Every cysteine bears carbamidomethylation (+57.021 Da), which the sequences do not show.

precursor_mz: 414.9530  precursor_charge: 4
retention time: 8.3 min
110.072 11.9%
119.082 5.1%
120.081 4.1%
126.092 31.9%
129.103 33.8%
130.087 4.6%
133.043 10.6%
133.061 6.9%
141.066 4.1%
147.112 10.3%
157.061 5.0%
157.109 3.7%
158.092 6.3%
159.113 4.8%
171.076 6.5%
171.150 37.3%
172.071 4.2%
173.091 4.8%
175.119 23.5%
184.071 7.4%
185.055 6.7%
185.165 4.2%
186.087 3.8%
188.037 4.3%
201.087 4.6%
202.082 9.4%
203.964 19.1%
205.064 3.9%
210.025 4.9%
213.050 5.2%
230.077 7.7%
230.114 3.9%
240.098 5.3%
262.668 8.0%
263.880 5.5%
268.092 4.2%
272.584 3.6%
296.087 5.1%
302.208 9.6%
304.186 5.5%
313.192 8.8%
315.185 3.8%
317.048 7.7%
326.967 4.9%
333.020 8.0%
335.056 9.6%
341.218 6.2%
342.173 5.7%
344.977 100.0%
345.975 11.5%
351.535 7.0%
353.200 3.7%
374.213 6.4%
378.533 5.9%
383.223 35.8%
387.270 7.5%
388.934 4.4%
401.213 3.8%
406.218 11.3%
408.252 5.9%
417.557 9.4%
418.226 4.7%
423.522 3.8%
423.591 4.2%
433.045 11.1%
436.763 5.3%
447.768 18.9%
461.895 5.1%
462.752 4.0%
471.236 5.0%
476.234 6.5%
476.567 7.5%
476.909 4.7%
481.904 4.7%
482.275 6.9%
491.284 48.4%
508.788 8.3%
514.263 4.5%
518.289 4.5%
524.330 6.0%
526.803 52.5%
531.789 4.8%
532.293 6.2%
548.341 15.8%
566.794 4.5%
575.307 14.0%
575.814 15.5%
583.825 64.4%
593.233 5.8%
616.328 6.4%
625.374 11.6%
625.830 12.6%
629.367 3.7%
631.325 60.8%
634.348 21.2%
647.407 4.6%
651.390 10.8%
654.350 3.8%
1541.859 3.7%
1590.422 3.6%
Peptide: NDCTNASSRPGRPPK
P(correct): 99%
Modifications: only the fixed ones; Calculated mass: 1655.7798 Da; Error: +1.9 ppm; Bond coverage: 9 of 14; Protein's organism: Homo sapiens; Measured neutral mass: 1655.783 Da; Order not fixed by the main ion series: N1-D2, S8-R9, P10-R12
Marked peaks: 147.112 is y1 | 341.218 is y3 | 651.390 is y6 | 447.768 is y8^2 | 491.284 is y9^2 | 526.803 is y10^2 | 351.535 is y10^3 | 583.825 is y11^2 | 634.348 is y12^2 | 230.077 is b2 | 129.103 is y1-H2O | 130.087 is y1-NH3 | 482.275 is y9-H2O^2 | 518.289 is y10-NH3^2 | 575.307 is y11-NH3^2 | 625.830 is y12-NH3^2 | 213.050 is b2-NH3 | 202.082 is a2 | 133.043 is imm C(cam) | 575.814 is y11-NH3^2+i

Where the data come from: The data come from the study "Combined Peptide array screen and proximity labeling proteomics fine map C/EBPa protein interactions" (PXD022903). Material from Homo sapiens was analysed. Conditions of this sample: strain: NB4; material: cells; extract: neutravidin pulldown of biotinylated proteins; method: BioID, label-free DDA, Q Exactive HF-X. The proteins had been digested by trypsin. Fragmentation = HCD.